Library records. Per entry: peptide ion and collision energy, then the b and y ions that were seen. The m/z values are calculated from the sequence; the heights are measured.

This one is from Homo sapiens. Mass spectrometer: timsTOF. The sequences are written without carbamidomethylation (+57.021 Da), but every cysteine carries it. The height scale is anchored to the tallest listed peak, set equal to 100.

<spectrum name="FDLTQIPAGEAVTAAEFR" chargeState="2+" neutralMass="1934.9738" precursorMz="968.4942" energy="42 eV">
<mz_array>263.103 322.187 376.187 451.230 477.234 522.267 593.304 605.293 694.352 718.377 793.420 815.430 864.457 886.467 943.488 993.500 1050.521 1072.531 1121.559 1143.568 1218.611 1242.636 1331.695 1414.721 1459.754 1485.758 1560.802 1614.801</mz_array>
<intensity_array>12 10 13 8 16 17 16 35 18 100 11 3 7 8 8 12 14 10 8 10 54 11 11 4 9 9 5 3</intensity_array>
<assignment>"b2" "y2" "b3" "y3" "b4" "y4" "y5" "b5" "y6" "b6" "y7" "b7" "y8" "b8" "b9" "y9" "y10" "b10" "y11" "b11" "y12" "b12" "y13" "b14" "y14" "b15" "y15" "b16"</assignment>
</spectrum>

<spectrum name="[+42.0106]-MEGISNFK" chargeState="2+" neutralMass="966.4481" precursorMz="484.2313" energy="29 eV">
<mz_array>294.181 303.101 360.122 408.224 495.256 608.340 665.362 794.404</mz_array>
<intensity_array>26 16 100 68 68 57 38 64</intensity_array>
<assignment>"y2" "b2" "b3" "y3" "y4" "y5" "y6" "y7"</assignment>
</spectrum>

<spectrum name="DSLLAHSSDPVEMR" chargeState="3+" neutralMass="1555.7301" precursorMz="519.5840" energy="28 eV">
<mz_array>435.202 561.775 621.301 626.296 631.323 637.330 677.843 721.359 833.382</mz_array>
<intensity_array>27 95 25 37 48 100 33 53 30</intensity_array>
<assignment>"y3" "b11++" "y11++" "b12++" "y5" "b6" "y12++" "y13++" "y7"</assignment>
</spectrum>

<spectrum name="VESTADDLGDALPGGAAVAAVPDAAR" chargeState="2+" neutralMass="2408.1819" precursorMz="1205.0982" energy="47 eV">
<mz_array>432.220 529.273 603.262 628.341 699.378 770.416 831.373 869.484 888.395 940.521 1003.421 1011.558 1074.459 1125.601 1187.543 1222.654 1335.738 1398.638 1406.775</mz_array>
<intensity_array>79 90 54 87 44 77 40 25 58 65 58 56 70 31 41 100 52 30 31</intensity_array>
<assignment>"y4" "y5" "b6" "y6" "y7" "y8" "b8" "y9" "b9" "y10" "b10" "y11" "b11" "y13" "b12" "y14" "y15" "b15" "y16"</assignment>
</spectrum>

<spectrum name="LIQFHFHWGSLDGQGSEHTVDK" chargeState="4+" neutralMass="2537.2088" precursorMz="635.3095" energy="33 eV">
<mz_array>227.175 262.140 355.234 361.208 364.682 408.198 436.709 462.248 462.256 500.738 502.302 529.249 555.288 583.798 586.763 599.315 627.314 639.361 643.305 683.856 686.821 715.331 728.357 741.370 769.881 786.430 808.371 815.389 833.910 862.421 872.411 876.900 905.937 923.489 950.435 970.458 1000.469 1018.964 1057.491 1092.498 1109.568 1156.528 1172.518 1253.621 1285.602 1366.705 1372.634 1429.655 1615.735</mz_array>
<intensity_array>20 10 22 76 25 38 33 30 78 21 29 64 29 34 30 100 36 16 47 45 33 92 32 53 44 29 27 46 28 35 70 68 24 37 25 18 16 32 32 20 14 50 28 13 15 16 21 9 23</intensity_array>
<assignment>"b2" "y2" "b3" "y3" "y6++" "y7++" "y8++" "b7++" "y4" "y9++" "b4" "y10++" "b8++" "b9++" "y11++" "y5" "b10++" "b5" "y12++" "b11++" "y13++" "y14++" "y6" "b12++" "b13++" "b6" "y15++" "y7" "b14++" "b15++" "y8" "y16++" "b16++" "b7" "y17++" "b17++" "y9" "y18++" "y10" "y19++" "b8" "y20++" "y11" "b10" "y12" "b11" "y13" "y14" "y15"</assignment>
</spectrum>

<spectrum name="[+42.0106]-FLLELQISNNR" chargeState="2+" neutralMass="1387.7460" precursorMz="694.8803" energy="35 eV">
<mz_array>303.170 403.205 416.254 490.237 545.297 603.321 658.381 731.379 786.440 844.464 973.506 1086.590 1199.674</mz_array>
<intensity_array>52 39 74 57 71 96 97 46 34 97 100 62 42</intensity_array>
<assignment>"b2" "y3" "b3" "y4" "b4" "y5" "b5" "y6" "b6" "y7" "y8" "y9" "y10"</assignment>
</spectrum>

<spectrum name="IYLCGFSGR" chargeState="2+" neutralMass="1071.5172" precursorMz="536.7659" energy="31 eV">
<mz_array>277.155 319.172 390.239 466.241 523.262 683.293 796.377 959.440</mz_array>
<intensity_array>33 18 28 16 73 100 42 23</intensity_array>
<assignment>"b2" "y3" "b3" "y4" "y5" "y6" "y7" "y8"</assignment>
</spectrum>

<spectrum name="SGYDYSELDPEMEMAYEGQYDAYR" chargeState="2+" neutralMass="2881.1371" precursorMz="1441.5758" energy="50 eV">
<mz_array>524.246 586.214 673.246 687.310 872.390 915.373 1030.400 1164.496 1366.573 1516.578</mz_array>
<intensity_array>100 57 45 75 72 60 28 36 41 96</intensity_array>
<assignment>"y4" "b5" "b6" "y5" "y7" "b8" "b9" "y9" "y11" "b13"</assignment>
</spectrum>